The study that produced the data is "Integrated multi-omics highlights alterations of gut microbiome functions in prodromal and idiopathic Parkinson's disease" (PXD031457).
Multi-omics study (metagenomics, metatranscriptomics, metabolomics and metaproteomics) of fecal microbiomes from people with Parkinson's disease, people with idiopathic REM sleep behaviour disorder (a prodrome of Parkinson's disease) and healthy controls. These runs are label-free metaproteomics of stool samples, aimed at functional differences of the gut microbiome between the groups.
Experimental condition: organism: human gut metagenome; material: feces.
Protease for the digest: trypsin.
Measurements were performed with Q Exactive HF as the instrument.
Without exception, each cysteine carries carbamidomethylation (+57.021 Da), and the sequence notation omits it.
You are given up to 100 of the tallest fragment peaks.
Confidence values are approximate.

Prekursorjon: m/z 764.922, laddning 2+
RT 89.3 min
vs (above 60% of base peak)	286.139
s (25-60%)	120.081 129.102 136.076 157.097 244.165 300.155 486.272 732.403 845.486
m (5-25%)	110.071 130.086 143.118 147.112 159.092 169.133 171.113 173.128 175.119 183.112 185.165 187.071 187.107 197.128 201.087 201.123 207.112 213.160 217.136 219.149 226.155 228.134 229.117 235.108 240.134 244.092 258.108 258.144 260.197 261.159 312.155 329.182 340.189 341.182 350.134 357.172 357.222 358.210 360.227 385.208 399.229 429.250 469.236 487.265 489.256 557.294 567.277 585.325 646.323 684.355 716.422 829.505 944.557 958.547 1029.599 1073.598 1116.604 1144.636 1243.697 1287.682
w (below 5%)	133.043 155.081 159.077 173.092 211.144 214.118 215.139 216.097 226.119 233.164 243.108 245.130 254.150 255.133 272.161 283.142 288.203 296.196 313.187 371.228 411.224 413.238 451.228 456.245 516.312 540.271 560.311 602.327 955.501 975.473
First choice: VGEVAEVIFVGANPK (99%)
Theoretical neutral mass: 1527.8297 Da
Matched intensity: 63%
Cleavages seen: 12 of 14
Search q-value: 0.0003
Measured neutral mass: 1527.829 Da
Order taken from the database: V1-G2, F9-V10
Annotated peaks: [(120.08, "imm(F)"), (129.10, "a2"), (130.09, "y1-NH3"), (143.12, "VA-CO internal"), (147.11, "y1"), (157.10, "b2"), (159.08, "GE-CO internal"), (171.11, "VA internal"), (173.09, "AE-CO internal"), (185.17, "VI-CO internal"), (187.07, "GE internal"), (201.09, "AE internal"), (201.12, "EV-CO internal"), (213.16, "VI internal"), (226.16, "y2-H2O"), (228.13, "VGA internal"), (229.12, "EV internal"), (233.16, "IF-CO internal"), (243.11, "GAN internal"), (244.17, "y2"), (258.14, "a3"), (261.16, "IF internal"), (283.14, "ANP internal"), (286.14, "b3"), (300.16, "EVA internal"), (341.18, "y3-NH3"), (358.21, "y3"), (360.23, "VIF internal"), (385.21, "b4"), (413.24, "AEVI internal"), (429.25, "y4"), (456.25, "b5"), (469.24, "y5-NH3"), (486.27, "y5"), (567.28, "b6-H2O"), (684.36, "b7"), (732.40, "y7"), (845.49, "y8"), (944.56, "y9"), (1073.60, "y10"), (1144.64, "y11"), (1243.70, "y12")]